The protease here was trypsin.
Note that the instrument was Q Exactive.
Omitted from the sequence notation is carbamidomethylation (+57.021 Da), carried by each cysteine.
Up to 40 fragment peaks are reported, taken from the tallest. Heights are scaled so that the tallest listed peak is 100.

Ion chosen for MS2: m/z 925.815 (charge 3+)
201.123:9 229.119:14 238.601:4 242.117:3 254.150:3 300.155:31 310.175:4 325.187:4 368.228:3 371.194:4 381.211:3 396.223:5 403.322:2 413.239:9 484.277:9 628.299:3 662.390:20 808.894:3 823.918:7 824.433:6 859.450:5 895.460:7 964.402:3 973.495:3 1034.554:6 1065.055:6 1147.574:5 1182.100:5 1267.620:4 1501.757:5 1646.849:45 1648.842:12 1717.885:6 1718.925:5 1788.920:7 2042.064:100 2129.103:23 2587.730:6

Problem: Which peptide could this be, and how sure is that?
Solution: DLALAYSPGVAAPCLEIEKDPLAAYK
Posterior probability: 99%

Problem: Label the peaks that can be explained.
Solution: 310.18 = y2 | 381.21 = y3 | 662.39 = y6 | 1034.55 = y9 | 1646.85 = y14 | 823.92 = y14++ | 1717.89 = y15 | 859.45 = y15++ | 1788.92 = y16 | 2042.06 = y19 | 2129.10 = y20 | 1065.06 = y20++ | 1182.10 = y22++ | 229.12 = b2 | 300.16 = b3 | 413.24 = b4 | 484.28 = b5 | 201.12 = a2 | 254.15 = int PGV | 325.19 = int PGVA | 396.22 = int PGVAA

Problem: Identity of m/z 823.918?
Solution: Assignment for m/z 823.918: y14++, i.e. the last 14 residues (PCLEIEKDPLAAYK), charge 2+.

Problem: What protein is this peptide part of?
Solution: NADP-dependent malic enzyme (maeB, Q9ZFV8, Salmonella typhimurium), residues 34 to 59; number of other genes with the same peptide: 18.

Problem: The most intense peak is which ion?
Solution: The peak at m/z 2042.064 is assigned to y19, which represents the last 19 residues (PGVAAPCLEIEKDPLAAYK), charge 1+.

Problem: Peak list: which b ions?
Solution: b2, b3, b4 and b5.